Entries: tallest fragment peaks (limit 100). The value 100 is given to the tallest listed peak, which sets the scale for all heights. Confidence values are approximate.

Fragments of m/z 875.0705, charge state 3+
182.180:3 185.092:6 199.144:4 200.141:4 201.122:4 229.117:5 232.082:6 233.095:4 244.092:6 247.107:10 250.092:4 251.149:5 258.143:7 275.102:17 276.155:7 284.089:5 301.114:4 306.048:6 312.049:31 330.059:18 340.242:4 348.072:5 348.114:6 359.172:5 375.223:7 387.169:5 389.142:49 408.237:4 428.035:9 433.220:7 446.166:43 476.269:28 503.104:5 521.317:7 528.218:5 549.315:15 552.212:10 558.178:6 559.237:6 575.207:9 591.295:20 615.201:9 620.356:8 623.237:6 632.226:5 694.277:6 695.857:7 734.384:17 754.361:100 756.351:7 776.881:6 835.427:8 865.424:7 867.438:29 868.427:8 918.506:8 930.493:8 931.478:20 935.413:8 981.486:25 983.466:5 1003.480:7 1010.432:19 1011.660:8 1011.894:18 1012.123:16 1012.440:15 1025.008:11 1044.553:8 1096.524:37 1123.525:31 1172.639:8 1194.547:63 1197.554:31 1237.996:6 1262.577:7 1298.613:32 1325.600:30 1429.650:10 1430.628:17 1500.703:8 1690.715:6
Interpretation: (-17.03)-QYNGEGIQHLAMTTDNIYDTVEK, probability 99%
PTMs: cyclisation to pyroglutamate on the N-terminus
Molecular formula: C113H171N29O41S
Calculated monoisotopic mass: 2622.1908 Da
Mass error: -0.4 ppm
Intensity explained: 62%
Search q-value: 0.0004
Protein: 4-hydroxyphenylpyruvate dioxygenase (CCNA_02616, A0A0H3CB33)
Location: 234-256
Species: Caulobacter vibrioides
Observed mass: 2622.190 Da
Residues the ladder does not order: Q1-Y2, I7-H9, E22-K23
Assignments:
276.155: y2
375.223: y3
476.269: y4
591.295: y5
754.361: y6
867.438: y7
981.486: y8
1096.524: y9
1197.554: y10
1298.613: y11
1429.650: y12
1500.703: y13
1025.008: y18(2+)
275.102: b2
389.142: b3
446.166: b4
575.207: b5
632.226: b6
1010.432: b9
1123.525: b10
1194.547: b11
1325.600: b12
935.413: b17(2+)
258.143: y2-H2O
558.178: b5-NH3
615.201: b6-NH3
247.107: a2
201.122: int(TV)
229.117: int(VE)
233.095: int(MT)
244.092: int(GEG)
251.149: int(HL)
301.114: int(NGE)

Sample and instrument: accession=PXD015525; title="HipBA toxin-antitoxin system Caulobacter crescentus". The biological material was derived from Caulobacter vibrioides NA1000. Cells lysed by pressure disruption, TCA/acetone protein precipitation, Lys-C/trypsin digestion, SCX fractionation, Fe-IMAC phosphopeptide enrichment; nano-LC C18 reversed phase, Q Exactive data-dependent MS/MS, positive mode. Experimental condition: strain: NA1000; material: cells; genotype: wild type; time: exponential phase; medium: PYE; extract: SCX fraction, IMAC phosphopeptide enrichment. Protein cleavage by trypsin. The peptide ions were fragmented by HCD; the mass spectrometer was Q Exactive.